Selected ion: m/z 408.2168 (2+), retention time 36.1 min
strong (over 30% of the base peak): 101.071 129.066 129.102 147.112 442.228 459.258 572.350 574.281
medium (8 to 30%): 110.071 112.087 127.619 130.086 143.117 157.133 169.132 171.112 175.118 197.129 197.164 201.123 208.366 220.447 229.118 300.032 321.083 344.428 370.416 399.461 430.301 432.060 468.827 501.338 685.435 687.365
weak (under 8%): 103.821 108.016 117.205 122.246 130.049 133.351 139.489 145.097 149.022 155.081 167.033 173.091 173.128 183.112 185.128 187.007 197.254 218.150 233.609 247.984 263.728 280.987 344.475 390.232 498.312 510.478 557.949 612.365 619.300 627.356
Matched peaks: 147.112 [y1]; 574.281 [y5]; 687.365 [y6]; 129.102 [y1-H2O]; 130.086 [y1-NH3]; 101.071 [a1]
Peptide: QLTDNPK (0.85)
Mods: none
Calculated monoisotopic mass: 814.4185 Da
Intensity explained: 30%
Bond coverage: 3 of 6
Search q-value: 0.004
Stretches of unproven order: T3-P6

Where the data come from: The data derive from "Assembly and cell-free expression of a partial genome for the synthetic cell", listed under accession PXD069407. A multicistronic plasmid carrying several genes relevant to a synthetic cell, forming a partial minimal genome, was expressed in the recombinant PURE cell-free system. The sample: material: cell-free expression reaction (PURE system); time: 16 h at 37 °C; extract: tryptic digest. The digesting enzyme was trypsin. Measurements were performed with Q Exactive as the instrument.